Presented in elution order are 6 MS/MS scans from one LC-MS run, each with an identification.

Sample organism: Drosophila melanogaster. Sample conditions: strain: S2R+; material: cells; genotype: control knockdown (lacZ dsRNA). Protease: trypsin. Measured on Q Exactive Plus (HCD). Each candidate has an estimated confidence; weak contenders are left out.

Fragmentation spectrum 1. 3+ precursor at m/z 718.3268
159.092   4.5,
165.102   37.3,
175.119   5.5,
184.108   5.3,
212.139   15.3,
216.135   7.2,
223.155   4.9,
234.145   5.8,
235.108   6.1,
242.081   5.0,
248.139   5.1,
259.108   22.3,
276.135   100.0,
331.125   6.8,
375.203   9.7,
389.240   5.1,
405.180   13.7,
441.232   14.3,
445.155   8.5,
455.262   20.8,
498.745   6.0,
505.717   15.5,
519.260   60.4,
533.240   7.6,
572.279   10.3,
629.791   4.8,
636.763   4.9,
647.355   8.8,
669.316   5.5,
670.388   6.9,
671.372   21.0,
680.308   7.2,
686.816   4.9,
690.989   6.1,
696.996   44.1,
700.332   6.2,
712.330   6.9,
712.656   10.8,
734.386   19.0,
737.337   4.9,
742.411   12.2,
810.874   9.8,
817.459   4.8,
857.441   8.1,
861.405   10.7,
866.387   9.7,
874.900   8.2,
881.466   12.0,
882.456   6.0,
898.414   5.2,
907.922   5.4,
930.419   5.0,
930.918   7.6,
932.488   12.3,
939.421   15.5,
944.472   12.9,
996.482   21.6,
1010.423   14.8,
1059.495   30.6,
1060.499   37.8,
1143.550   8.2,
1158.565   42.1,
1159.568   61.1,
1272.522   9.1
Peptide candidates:
1. M[+15.9949]KEQFTNDFDFSKPGAM[+15.9949]K [high]
Mods: oxidation on M1 and oxidation on M17 | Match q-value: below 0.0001 | Residues whose order the peaks leave open: G15-A16, M17-K18
Interpreted peaks:
159.092   4.5 [none],
165.102   37.3 [none],
175.119   5.5 [none],
184.108   5.3 [none],
212.139   15.3 [b2-CH4SO],
216.135   7.2 [SK internal],
223.155   4.9 [none],
234.145   5.8 [none],
235.108   6.1 [FS internal],
242.081   5.0 [none],
248.139   5.1 [none],
259.108   22.3 [b2-NH3],
276.135   100.0 [b2],
331.125   6.8 [TND internal],
375.203   9.7 [none],
389.240   5.1 [none],
405.180   13.7 [b3],
441.232   14.3 [y8++],
445.155   8.5 [none],
455.262   20.8 [y5-CH4SO],
498.745   6.0 [y9++],
505.717   15.5 [b8++],
519.260   60.4 [y5],
533.240   7.6 [b4],
572.279   10.3 [y10++],
629.791   4.8 [y11++],
636.763   4.9 [b10++],
647.355   8.8 [y6],
669.316   5.5 [y17+++],
670.388   6.9 [y7-CH4SO],
671.372   21.0 [none],
680.308   7.2 [b5],
686.816   4.9 [y12++],
690.989   6.1 [none],
696.996   44.1 [parent-CH4SO+++],
700.332   6.2 [none],
712.330   6.9 [parent-H2O+++],
712.656   10.8 [parent-NH3+++],
734.386   19.0 [y7],
737.337   4.9 [y13++],
742.411   12.2 [none],
810.874   9.8 [y14++],
817.459   4.8 [y8-CH4SO],
857.441   8.1 [none],
861.405   10.7 [none],
866.387   9.7 [b14++],
874.900   8.2 [y15++],
881.466   12.0 [none],
882.456   6.0 [none],
898.414   5.2 [none],
907.922   5.4 [none],
930.419   5.0 [b16++],
930.918   7.6 [y16-NH3++],
932.488   12.3 [y9-CH4SO],
939.421   15.5 [y16++],
944.472   12.9 [none],
996.482   21.6 [y9],
1010.423   14.8 [b8],
1059.495   30.6 [none],
1060.499   37.8 [none],
1143.550   8.2 [y10],
1158.565   42.1 [none],
1159.568   61.1 [none],
1272.522   9.1 [b10]
Probable second peptide in the scan: FQVDSDAPNALEK (2+), giving 375.203 -> b3; 389.240 -> y3; 671.372 -> y6; 742.411 -> y7; 857.441 -> y8; 944.472 -> y9; 1059.495 -> y10; 1158.565 -> y11

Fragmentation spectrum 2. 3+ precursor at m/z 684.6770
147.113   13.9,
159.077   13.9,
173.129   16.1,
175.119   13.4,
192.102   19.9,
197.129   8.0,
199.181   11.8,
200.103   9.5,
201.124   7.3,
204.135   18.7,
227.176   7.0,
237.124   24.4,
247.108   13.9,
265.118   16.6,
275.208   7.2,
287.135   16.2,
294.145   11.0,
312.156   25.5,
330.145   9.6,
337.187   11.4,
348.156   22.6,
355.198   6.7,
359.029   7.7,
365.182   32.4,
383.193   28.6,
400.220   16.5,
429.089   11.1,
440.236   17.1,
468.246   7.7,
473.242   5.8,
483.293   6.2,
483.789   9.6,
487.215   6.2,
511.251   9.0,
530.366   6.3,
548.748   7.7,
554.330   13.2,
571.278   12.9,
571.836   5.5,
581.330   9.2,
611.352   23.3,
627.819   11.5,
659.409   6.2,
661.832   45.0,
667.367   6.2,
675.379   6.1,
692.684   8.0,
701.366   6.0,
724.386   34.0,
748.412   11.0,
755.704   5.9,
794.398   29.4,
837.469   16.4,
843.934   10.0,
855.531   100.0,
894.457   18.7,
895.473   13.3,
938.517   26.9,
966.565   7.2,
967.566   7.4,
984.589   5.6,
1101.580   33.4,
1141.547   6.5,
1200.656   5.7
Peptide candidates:
1. YTTVGESNVYTLGNIGAHR [high]
Mods: none | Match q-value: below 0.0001 | Residues whose order the peaks leave open: Y1-T2, G5-E6, S7-N8, N14-I15, G16-H18
Interpreted peaks:
147.113   13.9 [none],
159.077   13.9 [none],
173.129   16.1 [none],
175.119   13.4 [y1],
192.102   19.9 [none],
197.129   8.0 [none],
199.181   11.8 [none],
200.103   9.5 [none],
201.124   7.3 [none],
204.135   18.7 [none],
227.176   7.0 [none],
237.124   24.4 [a2],
247.108   13.9 [b2-H2O],
265.118   16.6 [b2],
275.208   7.2 [none],
287.135   16.2 [none],
294.145   11.0 [none],
312.156   25.5 [none],
330.145   9.6 [none],
337.187   11.4 [none],
348.156   22.6 [b3-H2O],
355.198   6.7 [none],
359.029   7.7 [none],
365.182   32.4 [none],
383.193   28.6 [none],
400.220   16.5 [none],
429.089   11.1 [none],
440.236   17.1 [y4],
468.246   7.7 [none],
473.242   5.8 [none],
483.293   6.2 [none],
483.789   9.6 [none],
487.215   6.2 [none],
511.251   9.0 [none],
530.366   6.3 [none],
548.748   7.7 [none],
554.330   13.2 [none],
571.278   12.9 [none],
571.836   5.5 [none],
581.330   9.2 [none],
611.352   23.3 [none],
627.819   11.5 [none],
659.409   6.2 [none],
661.832   45.0 [none],
667.367   6.2 [y6],
675.379   6.1 [none],
692.684   8.0 [none],
701.366   6.0 [y13++],
724.386   34.0 [y7],
748.412   11.0 [none],
755.704   5.9 [none],
794.398   29.4 [y15++],
837.469   16.4 [y8],
843.934   10.0 [y16++],
855.531   100.0 [none],
894.457   18.7 [y17++],
895.473   13.3 [none],
938.517   26.9 [y9],
966.565   7.2 [none],
967.566   7.4 [none],
984.589   5.6 [none],
1101.580   33.4 [y10],
1141.547   6.5 [none],
1200.656   5.7 [y11]

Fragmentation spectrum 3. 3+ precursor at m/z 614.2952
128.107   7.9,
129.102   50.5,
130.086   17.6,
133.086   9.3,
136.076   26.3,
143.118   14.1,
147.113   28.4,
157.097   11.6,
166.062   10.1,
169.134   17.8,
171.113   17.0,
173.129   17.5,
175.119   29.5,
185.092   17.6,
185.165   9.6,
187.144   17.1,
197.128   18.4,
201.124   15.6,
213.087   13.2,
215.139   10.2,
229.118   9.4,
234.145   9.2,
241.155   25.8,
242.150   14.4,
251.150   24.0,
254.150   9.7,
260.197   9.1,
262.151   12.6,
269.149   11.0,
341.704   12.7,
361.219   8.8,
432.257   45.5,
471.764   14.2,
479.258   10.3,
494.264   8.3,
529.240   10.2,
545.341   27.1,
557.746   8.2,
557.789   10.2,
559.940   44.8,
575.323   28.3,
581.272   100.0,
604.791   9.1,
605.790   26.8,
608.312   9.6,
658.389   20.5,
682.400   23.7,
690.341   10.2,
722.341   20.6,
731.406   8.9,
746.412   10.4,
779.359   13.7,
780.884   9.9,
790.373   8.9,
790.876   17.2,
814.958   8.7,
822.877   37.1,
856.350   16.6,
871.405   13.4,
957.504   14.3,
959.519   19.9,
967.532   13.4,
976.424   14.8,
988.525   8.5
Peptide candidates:
1. VPSNC[+125.0477]TGDLM[+15.9949]HLAVSR [high]
Mods: N-ethylmaleimide on C5 and oxidation on M10 | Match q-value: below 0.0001 | Residues whose order the peaks leave open: G7-D8, L9-M10
Interpreted peaks:
128.107   7.9 [none],
129.102   50.5 [none],
130.086   17.6 [none],
133.086   9.3 [none],
136.076   26.3 [none],
143.118   14.1 [none],
147.113   28.4 [none],
157.097   11.6 [none],
166.062   10.1 [none],
169.134   17.8 [a2],
171.113   17.0 [none],
173.129   17.5 [none],
175.119   29.5 [y1],
185.092   17.6 [none],
185.165   9.6 [none],
187.144   17.1 [none],
197.128   18.4 [b2],
201.124   15.6 [none],
213.087   13.2 [none],
215.139   10.2 [none],
229.118   9.4 [none],
234.145   9.2 [none],
241.155   25.8 [none],
242.150   14.4 [none],
251.150   24.0 [none],
254.150   9.7 [none],
260.197   9.1 [none],
262.151   12.6 [y2],
269.149   11.0 [none],
341.704   12.7 [y6++],
361.219   8.8 [y3],
432.257   45.5 [y4],
471.764   14.2 [y8++],
479.258   10.3 [none],
494.264   8.3 [none],
529.240   10.2 [none],
545.341   27.1 [y5],
557.746   8.2 [none],
557.789   10.2 [y10++],
559.940   44.8 [none],
575.323   28.3 [none],
581.272   100.0 [y15+++],
604.791   9.1 [none],
605.790   26.8 [none],
608.312   9.6 [y11++],
658.389   20.5 [none],
682.400   23.7 [y6],
690.341   10.2 [y12-CH4SO++],
722.341   20.6 [y12++],
731.406   8.9 [none],
746.412   10.4 [none],
779.359   13.7 [y13++],
780.884   9.9 [none],
790.373   8.9 [b14++],
790.876   17.2 [y14-CH4SO++],
814.958   8.7 [none],
822.877   37.1 [y14++],
856.350   16.6 [none],
871.405   13.4 [y15++],
957.504   14.3 [none],
959.519   19.9 [none],
967.532   13.4 [none],
976.424   14.8 [none],
988.525   8.5 [none]

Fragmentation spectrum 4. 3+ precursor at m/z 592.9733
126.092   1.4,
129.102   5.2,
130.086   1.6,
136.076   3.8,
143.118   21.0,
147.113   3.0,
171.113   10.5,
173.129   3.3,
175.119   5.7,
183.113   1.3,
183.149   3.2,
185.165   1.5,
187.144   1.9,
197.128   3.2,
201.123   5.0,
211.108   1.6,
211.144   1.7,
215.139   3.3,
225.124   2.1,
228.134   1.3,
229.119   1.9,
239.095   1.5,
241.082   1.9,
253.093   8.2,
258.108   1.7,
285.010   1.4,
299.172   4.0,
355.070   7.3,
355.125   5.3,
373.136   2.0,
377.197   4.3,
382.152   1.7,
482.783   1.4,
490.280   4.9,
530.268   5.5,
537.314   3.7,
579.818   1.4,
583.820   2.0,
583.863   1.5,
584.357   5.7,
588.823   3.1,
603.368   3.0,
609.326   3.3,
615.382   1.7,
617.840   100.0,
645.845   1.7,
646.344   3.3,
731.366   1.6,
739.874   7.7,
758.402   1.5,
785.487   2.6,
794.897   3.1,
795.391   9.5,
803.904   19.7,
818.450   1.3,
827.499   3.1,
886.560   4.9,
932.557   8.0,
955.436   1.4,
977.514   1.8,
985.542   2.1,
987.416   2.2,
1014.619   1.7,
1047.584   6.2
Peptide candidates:
1. GLQEDPRYSQLLAMR [high]
Mods: none | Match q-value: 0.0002 | Residues whose order the peaks leave open: G1-L2, E4-D5, P6-Y8, S9-Q10, A13-M14
Interpreted peaks:
126.092   1.4 [none],
129.102   5.2 [none],
130.086   1.6 [none],
136.076   3.8 [Imm-Y],
143.118   21.0 [a2],
147.113   3.0 [none],
171.113   10.5 [b2],
173.129   3.3 [none],
175.119   5.7 [y1],
183.113   1.3 [none],
183.149   3.2 [none],
185.165   1.5 [none],
187.144   1.9 [none],
197.128   3.2 [none],
201.123   5.0 [none],
211.108   1.6 [none],
211.144   1.7 [none],
215.139   3.3 [none],
225.124   2.1 [none],
228.134   1.3 [none],
229.119   1.9 [none],
239.095   1.5 [none],
241.082   1.9 [none],
253.093   8.2 [none],
258.108   1.7 [QE internal],
285.010   1.4 [none],
299.172   4.0 [b3],
355.070   7.3 [none],
355.125   5.3 [QED-H2O internal],
373.136   2.0 [QED internal],
377.197   4.3 [y3],
382.152   1.7 [none],
482.783   1.4 [none],
490.280   4.9 [y4],
530.268   5.5 [none],
537.314   3.7 [none],
579.818   1.4 [none],
583.820   2.0 [none],
583.863   1.5 [none],
584.357   5.7 [none],
588.823   3.1 [none],
603.368   3.0 [y5],
609.326   3.3 [y10-NH3++],
615.382   1.7 [none],
617.840   100.0 [y10++],
645.845   1.7 [none],
646.344   3.3 [none],
731.366   1.6 [y12-NH3++],
739.874   7.7 [y12++],
758.402   1.5 [none],
785.487   2.6 [none],
794.897   3.1 [y13-H2O++],
795.391   9.5 [y13-NH3++],
803.904   19.7 [y13++],
818.450   1.3 [y7],
827.499   3.1 [none],
886.560   4.9 [none],
932.557   8.0 [none],
955.436   1.4 [none],
977.514   1.8 [none],
985.542   2.1 [none],
987.416   2.2 [none],
1014.619   1.7 [none],
1047.584   6.2 [none]

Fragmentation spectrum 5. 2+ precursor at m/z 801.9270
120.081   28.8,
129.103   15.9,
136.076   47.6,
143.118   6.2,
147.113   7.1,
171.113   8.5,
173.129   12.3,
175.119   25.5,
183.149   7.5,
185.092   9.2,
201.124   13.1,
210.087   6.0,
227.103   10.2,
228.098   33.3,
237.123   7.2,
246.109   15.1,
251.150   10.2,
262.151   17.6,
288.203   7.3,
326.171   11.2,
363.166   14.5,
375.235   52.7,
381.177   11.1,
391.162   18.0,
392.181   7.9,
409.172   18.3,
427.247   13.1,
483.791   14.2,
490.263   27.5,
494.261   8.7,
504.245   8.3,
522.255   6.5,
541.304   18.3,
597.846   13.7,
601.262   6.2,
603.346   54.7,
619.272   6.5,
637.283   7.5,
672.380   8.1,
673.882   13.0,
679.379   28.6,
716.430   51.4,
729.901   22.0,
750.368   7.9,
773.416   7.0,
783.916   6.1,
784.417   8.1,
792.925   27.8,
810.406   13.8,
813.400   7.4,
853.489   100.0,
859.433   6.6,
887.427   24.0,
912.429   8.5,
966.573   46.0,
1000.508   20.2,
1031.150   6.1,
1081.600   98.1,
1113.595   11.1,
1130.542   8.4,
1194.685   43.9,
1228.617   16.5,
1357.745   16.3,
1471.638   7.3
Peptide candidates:
1. GSTYLDLHILDISR [high]
Mods: none | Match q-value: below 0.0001 | Residues whose order the peaks leave open: none
Interpreted peaks:
120.081   28.8 [none],
129.103   15.9 [none],
136.076   47.6 [Imm-Y],
143.118   6.2 [none],
147.113   7.1 [none],
171.113   8.5 [none],
173.129   12.3 [IS-CO internal],
175.119   25.5 [y1],
183.149   7.5 [none],
185.092   9.2 [none],
201.124   13.1 [IS internal],
210.087   6.0 [none],
227.103   10.2 [none],
228.098   33.3 [b3-H2O],
237.123   7.2 [none],
246.109   15.1 [b3],
251.150   10.2 [LH internal],
262.151   17.6 [y2],
288.203   7.3 [none],
326.171   11.2 [none],
363.166   14.5 [none],
375.235   52.7 [y3],
381.177   11.1 [a4],
391.162   18.0 [b4-H2O],
392.181   7.9 [YLD internal],
409.172   18.3 [b4],
427.247   13.1 [y7++],
483.791   14.2 [y8++],
490.263   27.5 [y4],
494.261   8.7 [a5],
504.245   8.3 [b5-H2O],
522.255   6.5 [b5],
541.304   18.3 [y9++],
597.846   13.7 [y10++],
601.262   6.2 [none],
603.346   54.7 [y5],
619.272   6.5 [b6-H2O],
637.283   7.5 [b6],
672.380   8.1 [none],
673.882   13.0 [none],
679.379   28.6 [y11++],
716.430   51.4 [y6],
729.901   22.0 [y12++],
750.368   7.9 [b7],
773.416   7.0 [y13++],
783.916   6.1 [none],
784.417   8.1 [none],
792.925   27.8 [parent-H2O++],
810.406   13.8 [none],
813.400   7.4 [none],
853.489   100.0 [y7],
859.433   6.6 [a8],
887.427   24.0 [b8],
912.429   8.5 [none],
966.573   46.0 [y8],
1000.508   20.2 [b9],
1031.150   6.1 [none],
1081.600   98.1 [y9],
1113.595   11.1 [b10],
1130.542   8.4 [none],
1194.685   43.9 [y10],
1228.617   16.5 [b11],
1357.745   16.3 [y11],
1471.638   7.3 [none]

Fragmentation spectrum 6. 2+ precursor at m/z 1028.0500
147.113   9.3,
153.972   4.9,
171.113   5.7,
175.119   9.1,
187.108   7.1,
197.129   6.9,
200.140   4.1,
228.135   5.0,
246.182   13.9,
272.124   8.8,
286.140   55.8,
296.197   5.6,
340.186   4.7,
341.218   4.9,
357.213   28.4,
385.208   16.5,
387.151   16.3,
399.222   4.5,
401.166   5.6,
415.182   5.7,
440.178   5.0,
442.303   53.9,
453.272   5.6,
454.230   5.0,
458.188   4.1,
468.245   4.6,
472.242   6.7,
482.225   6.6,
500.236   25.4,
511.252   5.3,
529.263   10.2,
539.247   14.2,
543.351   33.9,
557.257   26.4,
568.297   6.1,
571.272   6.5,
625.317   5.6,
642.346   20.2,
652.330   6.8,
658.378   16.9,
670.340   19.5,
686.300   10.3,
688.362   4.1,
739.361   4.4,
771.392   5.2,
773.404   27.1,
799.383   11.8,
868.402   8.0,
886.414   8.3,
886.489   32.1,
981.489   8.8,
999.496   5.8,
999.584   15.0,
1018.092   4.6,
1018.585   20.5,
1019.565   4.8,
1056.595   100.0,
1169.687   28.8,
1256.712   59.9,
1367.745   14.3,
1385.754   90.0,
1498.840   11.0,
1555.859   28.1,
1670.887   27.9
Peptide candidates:
1. IGDVDGIESLGLLDDTPVVK [high]
Mods: none | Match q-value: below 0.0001 | Residues whose order the peaks leave open: I1-G2, G11-L12, P17-V18
Interpreted peaks:
147.113   9.3 [y1],
153.972   4.9 [none],
171.113   5.7 [b2],
175.119   9.1 [none],
187.108   7.1 [none],
197.129   6.9 [PV internal],
200.140   4.1 [none],
228.135   5.0 [none],
246.182   13.9 [y2],
272.124   8.8 [GDV internal],
286.140   55.8 [b3],
296.197   5.6 [PVV internal],
340.186   4.7 [none],
341.218   4.9 [none],
357.213   28.4 [a4],
385.208   16.5 [b4],
387.151   16.3 [GDVD internal],
399.222   4.5 [GLLD internal],
401.166   5.6 [none],
415.182   5.7 [DGIE internal],
440.178   5.0 [none],
442.303   53.9 [y4],
453.272   5.6 [none],
454.230   5.0 [none],
458.188   4.1 [none],
468.245   4.6 [none],
472.242   6.7 [a5],
482.225   6.6 [b5-H2O],
500.236   25.4 [b5],
511.252   5.3 [none],
529.263   10.2 [a6],
539.247   14.2 [b6-H2O],
543.351   33.9 [y5],
557.257   26.4 [b6],
568.297   6.1 [none],
571.272   6.5 [none],
625.317   5.6 [none],
642.346   20.2 [a7],
652.330   6.8 [b7-H2O],
658.378   16.9 [y6],
670.340   19.5 [b7],
686.300   10.3 [none],
688.362   4.1 [none],
739.361   4.4 [none],
771.392   5.2 [a8],
773.404   27.1 [y7],
799.383   11.8 [b8],
868.402   8.0 [b9-H2O],
886.414   8.3 [b9],
886.489   32.1 [y8],
981.489   8.8 [b10-H2O],
999.496   5.8 [b10],
999.584   15.0 [none],
1018.092   4.6 [none],
1018.585   20.5 [none],
1019.565   4.8 [none],
1056.595   100.0 [y10],
1169.687   28.8 [y11],
1256.712   59.9 [y12],
1367.745   14.3 [y13-H2O],
1385.754   90.0 [y13],
1498.840   11.0 [y14],
1555.859   28.1 [y15],
1670.887   27.9 [y16]